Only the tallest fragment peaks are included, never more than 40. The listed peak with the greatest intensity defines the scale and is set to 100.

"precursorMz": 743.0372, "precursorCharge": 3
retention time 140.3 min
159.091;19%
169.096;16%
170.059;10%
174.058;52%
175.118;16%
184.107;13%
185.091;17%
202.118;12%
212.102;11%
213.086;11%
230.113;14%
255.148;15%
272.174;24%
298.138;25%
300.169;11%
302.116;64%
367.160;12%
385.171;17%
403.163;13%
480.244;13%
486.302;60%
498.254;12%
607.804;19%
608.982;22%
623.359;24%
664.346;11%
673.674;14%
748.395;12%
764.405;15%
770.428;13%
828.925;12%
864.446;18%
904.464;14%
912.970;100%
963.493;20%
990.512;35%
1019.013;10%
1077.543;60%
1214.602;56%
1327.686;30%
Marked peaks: 912.970 = y16++ | 302.116 = b2 | 486.302 = y4 | 1077.543 = y9 | 1214.602 = y10 | 174.058 = b1 | 990.512 = y8 | 1327.686 = y11 | 298.138 = int(PAE) | 623.359 = y5 | 608.982 = y16+++ | 963.493 = y17++ | 607.804 = y10++ | 864.446 = y15++ | 385.171 = int(PAES) | 175.118 = y1 | 169.096 = int(PA) | 764.405 = y13++ | 230.113 = int(QT) | 904.464 = y16-NH3++ | 403.163 = b3 | 770.428 = y6 | 498.254 = int(PAESI) | 828.925 = y14++ | 202.118 = int(QT-CO) | 212.102 = int(QT-H2O) | 664.346 = y11++ | 1019.013 = y18-NH3++
Best candidate: [+42.0106]-MQTPAESILHSGYFHPTLR (confidence 0.99)
PTMs: acetylation on the N-terminus
Molecular formula: C100H151N27O29S
Theoretical neutral mass: 2226.0892 Da
Cleavages seen: 14 of 18
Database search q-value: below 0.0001
Protein: Delta-aminolevulinic acid dehydratase (ALAD, A0A671XVW2)
Residues: 16-34
Organism: Sparus aurata
Neutral mass: 2226.090 Da
Residues the ladder does not order: S7-I8, G12-Y13, P16-L18

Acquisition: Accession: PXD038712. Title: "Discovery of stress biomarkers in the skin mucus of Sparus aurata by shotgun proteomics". Source organism: Sparus aurata. Skin mucus diluted, solubilised with DTT/EDTA buffer, cleaned up with a 2D clean-up kit, SP3 preparation, trypsin/LysC digestion; nanoLC C18 (50 cm) on Q Exactive, positive DDA top-10 HCD. Experimental condition: material: skin mucus; treatment: hypoxia. The enzyme used for digestion was trypsin. Acquisition instrument: Q Exactive.